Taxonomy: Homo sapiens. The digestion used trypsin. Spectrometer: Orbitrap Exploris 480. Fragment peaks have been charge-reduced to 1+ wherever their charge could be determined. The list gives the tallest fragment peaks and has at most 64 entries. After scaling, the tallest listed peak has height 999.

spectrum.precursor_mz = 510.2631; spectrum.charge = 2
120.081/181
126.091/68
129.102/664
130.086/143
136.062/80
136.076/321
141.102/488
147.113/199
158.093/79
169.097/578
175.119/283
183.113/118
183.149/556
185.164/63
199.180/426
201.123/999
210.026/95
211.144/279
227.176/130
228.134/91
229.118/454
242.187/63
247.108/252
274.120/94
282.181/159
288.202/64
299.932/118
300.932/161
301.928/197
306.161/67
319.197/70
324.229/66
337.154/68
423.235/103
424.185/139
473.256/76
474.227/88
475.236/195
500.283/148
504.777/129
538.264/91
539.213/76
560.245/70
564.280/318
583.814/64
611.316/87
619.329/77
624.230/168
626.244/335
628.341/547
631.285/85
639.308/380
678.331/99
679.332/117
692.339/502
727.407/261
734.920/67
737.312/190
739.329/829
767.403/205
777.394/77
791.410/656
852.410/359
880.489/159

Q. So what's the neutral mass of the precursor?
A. Using (m/z − 1.00728) × 2, the mass is 1018.512 Da.

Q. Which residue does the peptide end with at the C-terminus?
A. That is arginine (R).

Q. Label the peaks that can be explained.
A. y1 +R 175.119, y2 +I 288.202, y4 +EM(ox) 564.280, y5 +Q 692.339, y6 +V 791.410, b2 +DL 229.118, y1-17 158.093, y4-64 500.283, y5-64 628.341, y6-64 727.407, a2 201.123

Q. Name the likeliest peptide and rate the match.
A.
- DLVQEM(ox)IR (confidence 99%)

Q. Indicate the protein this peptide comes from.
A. Propionyl-CoA carboxylase alpha chain, mitochondrial (PCCA, P05165), residues 368 to 375.

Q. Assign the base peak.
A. m/z 201.123 is a2: the first 2 residues (DL), charge 1+, minus CO.

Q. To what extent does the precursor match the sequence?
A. That is an error of -0.1 ppm, since the calculated m/z is 510.2631.